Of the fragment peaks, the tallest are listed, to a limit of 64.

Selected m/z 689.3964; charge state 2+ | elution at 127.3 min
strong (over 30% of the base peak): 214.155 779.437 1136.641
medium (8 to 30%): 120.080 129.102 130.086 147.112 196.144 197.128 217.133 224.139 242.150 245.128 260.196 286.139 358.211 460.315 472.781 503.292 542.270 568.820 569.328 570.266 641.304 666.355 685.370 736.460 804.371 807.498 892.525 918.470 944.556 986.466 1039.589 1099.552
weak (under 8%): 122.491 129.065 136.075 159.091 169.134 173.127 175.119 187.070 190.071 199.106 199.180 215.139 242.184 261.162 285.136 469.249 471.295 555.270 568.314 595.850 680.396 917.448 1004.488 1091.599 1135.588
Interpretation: QLPFLLYQVTR, probability 0.99
Formula: C66H104N16O16; Theoretical neutral mass: 1376.7816 Da; Precursor mass error: -2.4 ppm; Intensity explained: 47%; Bond coverage: 7 of 10; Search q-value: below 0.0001; From protein: Probable proline--tRNA ligase, mitochondrial (PARS2, Q7L3T8); Position in protein: 176-186; Taxon: Homo sapiens; Stretches of unproven order: Q1-L2, Q8-T10
Annotated peaks: y9 = 1136.641, a2 = 214.155, y6 = 779.437, y7 = 892.525, int. PF = 245.128, y5 = 666.355, y8 = 1039.589, y3-NH3 = 358.211, b2-H2O = 224.139, int. PF-CO = 217.133, Imm-F = 120.080, b2 = 242.150, y4 = 503.292, y9 2+ = 568.820, Imm-Y = 136.075, int. LPFL = 471.295, parent-H2O 2+ = 680.396, y1 = 175.119
Another precursor seems to contribute: ADVFHAYLSLLK (2+), giving y1 = 147.112, b2 = 187.070, y2 = 260.196, b3 = 286.139, b5 = 570.266, b6 = 641.304, y6 = 736.460, y7 = 807.498, b8 = 917.448, y8 = 944.556

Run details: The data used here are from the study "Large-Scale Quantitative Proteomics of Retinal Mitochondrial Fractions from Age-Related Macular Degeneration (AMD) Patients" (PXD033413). Species of origin: Homo sapiens. Recorded for this sample: material: retinal pigment epithelium, organelle-enriched fraction; clinical group: no AMD (Minnesota Grading System stage 1). The peptides come from proteins digested with trypsin. What were the spectra measured on? Orbitrap Fusion Lumos.